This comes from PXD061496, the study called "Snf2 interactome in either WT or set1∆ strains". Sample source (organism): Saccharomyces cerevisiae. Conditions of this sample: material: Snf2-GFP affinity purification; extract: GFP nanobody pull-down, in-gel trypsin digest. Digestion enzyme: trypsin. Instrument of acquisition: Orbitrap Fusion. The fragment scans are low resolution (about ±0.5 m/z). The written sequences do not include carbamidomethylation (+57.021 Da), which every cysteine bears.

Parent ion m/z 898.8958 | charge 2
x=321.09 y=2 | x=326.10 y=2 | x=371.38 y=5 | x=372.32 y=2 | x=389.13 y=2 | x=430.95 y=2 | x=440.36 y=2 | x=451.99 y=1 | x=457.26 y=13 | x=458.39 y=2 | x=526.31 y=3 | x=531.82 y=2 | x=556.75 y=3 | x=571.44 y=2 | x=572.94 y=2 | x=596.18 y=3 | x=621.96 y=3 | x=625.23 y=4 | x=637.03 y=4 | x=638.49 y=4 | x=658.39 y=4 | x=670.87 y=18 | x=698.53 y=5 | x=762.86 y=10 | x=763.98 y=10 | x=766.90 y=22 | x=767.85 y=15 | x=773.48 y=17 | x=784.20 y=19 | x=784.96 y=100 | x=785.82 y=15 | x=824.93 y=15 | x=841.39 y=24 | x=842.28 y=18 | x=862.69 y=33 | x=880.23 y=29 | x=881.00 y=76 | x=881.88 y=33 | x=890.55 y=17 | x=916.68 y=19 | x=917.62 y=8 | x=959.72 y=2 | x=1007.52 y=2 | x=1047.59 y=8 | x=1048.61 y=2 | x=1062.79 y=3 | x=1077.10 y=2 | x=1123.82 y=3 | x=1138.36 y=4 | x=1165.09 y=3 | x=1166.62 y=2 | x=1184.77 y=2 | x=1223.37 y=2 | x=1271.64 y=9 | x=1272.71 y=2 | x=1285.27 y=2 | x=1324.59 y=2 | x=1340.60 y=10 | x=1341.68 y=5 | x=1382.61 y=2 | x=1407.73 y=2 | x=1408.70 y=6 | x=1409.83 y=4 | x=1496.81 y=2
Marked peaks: y4 at 457.26 | y9 at 1047.59 | y11 at 1271.64 | y12 at 1408.70 | b4 at 526.31 | b11 at 1340.60 | b11²⁺ at 670.87 | y4-NH3 at 440.36 | y10-H2O at 1166.62 | b5-NH3 at 596.18 | b8-NH3 at 1007.52 | y7 or y13²⁺ at 773.48 | y4 M+1 at 458.39 | y9 M+1 at 1048.61 | y11 M+1 at 1272.71 | b11 M+1 at 1341.68 | y12 M+1 at 1409.83
Matches:
1) NHHHSHHHNSN(deam)GPQR - probable, 90%
2) NHHHSHHHN(deam)SNGPQR - unlikely, 5%
Same sequence; the site is what is uncertain.
Modified residues: deamidation on N11
Elemental formula: C72H101N33O23
Mass error: +1.2 ppm
Matched intensity: 17%
Species: Saccharomyces cerevisiae
Neutral mass: 1795.777 Da